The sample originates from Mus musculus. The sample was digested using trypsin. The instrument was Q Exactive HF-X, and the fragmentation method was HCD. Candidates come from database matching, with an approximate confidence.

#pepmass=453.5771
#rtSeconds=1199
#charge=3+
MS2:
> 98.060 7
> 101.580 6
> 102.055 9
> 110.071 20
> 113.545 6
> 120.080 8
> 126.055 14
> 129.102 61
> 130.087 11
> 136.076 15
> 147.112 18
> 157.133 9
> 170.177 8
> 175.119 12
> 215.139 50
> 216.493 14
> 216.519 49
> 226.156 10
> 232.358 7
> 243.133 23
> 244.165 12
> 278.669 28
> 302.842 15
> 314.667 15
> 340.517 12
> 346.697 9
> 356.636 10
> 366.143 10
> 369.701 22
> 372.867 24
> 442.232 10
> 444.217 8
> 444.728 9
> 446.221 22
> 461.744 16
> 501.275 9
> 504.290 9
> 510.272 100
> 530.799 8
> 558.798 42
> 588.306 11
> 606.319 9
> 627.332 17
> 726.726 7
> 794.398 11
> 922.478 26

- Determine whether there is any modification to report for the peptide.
  No reportable modification.

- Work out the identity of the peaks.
  y1 +K 147.11, y4 +SNR 504.29, y6++ +PH 369.70, y8 +PS 922.48, y8++ 461.74, y9++ +P 510.27, y9+++ 340.52, y10++ +P 558.80, y10+++ 372.87, b2 +LE 243.13, y1-H2O 129.10, y1-NH3 130.09, y9-H2O++ 501.28, a2 215.14, imm E 102.06, imm H 110.07

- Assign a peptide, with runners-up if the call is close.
  LEPPPSPHSNRK, 99%